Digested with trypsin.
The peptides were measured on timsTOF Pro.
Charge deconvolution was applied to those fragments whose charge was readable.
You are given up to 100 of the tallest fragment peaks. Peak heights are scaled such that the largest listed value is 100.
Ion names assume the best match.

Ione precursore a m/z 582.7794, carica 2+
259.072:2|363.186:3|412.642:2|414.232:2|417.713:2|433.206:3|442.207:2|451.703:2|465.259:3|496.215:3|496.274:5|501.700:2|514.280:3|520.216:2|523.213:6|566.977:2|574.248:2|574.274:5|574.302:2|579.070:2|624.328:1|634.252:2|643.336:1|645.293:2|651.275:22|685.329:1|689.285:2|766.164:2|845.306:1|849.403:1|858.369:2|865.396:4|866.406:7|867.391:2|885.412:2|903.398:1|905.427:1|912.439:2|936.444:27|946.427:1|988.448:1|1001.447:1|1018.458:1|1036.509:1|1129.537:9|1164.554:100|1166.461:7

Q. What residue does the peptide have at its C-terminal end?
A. It is lysine (K).

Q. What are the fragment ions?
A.
* 363.19 = y3+ +TDK
* 523.21 = y4+ +C(cam)
* 651.28 = y5+ +Q
* 865.40 = y6+ +K(hib)
* 433.21 = y6++
* 936.44 = y7+ +A
* 514.28 = b4+
* 1018.46 = b8+
* 634.25 = y5-NH3+
* 496.27 = b4-H2O+
* 624.33 = b5-H2O+
* 885.41 = b7-H2O+
* 574.27 = prec-NH3++
* 1164.55 = prec+
* 414.23 = int AK(hib)Q

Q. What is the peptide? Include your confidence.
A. EVAK(hib)QC(cam)TDK
How sure: 0.90
Alternative assignments: none

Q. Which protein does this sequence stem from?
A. Vinculin (Vcl, Q64727), residues 967 to 975.

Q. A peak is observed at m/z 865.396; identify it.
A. m/z 865.396 = y6+; the last 6 residues (KQCTDK), charge 1+.